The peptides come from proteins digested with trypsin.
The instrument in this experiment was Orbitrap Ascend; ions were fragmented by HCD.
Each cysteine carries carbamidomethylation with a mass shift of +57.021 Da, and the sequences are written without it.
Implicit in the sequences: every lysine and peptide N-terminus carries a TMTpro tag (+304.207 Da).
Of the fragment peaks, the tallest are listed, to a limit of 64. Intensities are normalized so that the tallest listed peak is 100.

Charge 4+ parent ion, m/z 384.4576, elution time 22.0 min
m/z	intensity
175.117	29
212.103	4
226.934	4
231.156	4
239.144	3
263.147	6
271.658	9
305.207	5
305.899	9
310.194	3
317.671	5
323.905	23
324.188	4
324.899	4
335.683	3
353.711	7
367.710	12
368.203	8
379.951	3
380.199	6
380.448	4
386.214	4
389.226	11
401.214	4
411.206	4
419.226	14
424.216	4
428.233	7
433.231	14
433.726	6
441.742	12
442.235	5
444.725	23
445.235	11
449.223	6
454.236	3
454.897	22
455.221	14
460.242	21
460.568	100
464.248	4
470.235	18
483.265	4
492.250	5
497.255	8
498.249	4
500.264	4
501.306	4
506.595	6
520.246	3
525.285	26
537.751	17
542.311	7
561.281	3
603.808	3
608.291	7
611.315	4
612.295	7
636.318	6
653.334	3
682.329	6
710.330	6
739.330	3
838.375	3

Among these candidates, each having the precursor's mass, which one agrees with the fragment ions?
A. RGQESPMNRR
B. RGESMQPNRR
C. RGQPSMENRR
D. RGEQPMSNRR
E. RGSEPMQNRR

Choose B, RGESMQPNRR. Totals of matched b and y ions: 3 for A, 11 for B, 3 for C, 5 for D and 5 for E.

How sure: very high, 99%
Matched peaks:
- y1, 175.117
- b1²⁺, 231.156
- y4-NH3²⁺, 263.147
- y4²⁺, 271.658
- b3²⁺, 324.188
- y5²⁺, 335.683
- b4²⁺, 367.710
- PNR internal, 368.203
- parent-H2O⁴⁺, 379.951
- parent-NH3⁴⁺, 380.199
- parent-NH3⁴⁺ isotope, 380.448
- y6²⁺, 401.214
- b5-H2O²⁺, 424.216
- y3-NH3, 428.233
- b5²⁺, 433.231
- y7²⁺, 444.725
- b9³⁺, 454.236
- b6²⁺, 497.255
- b2-NH3, 501.306
- y4-NH3, 525.285
- y9²⁺, 537.751
- y4, 542.311
- y5-NH3, 653.334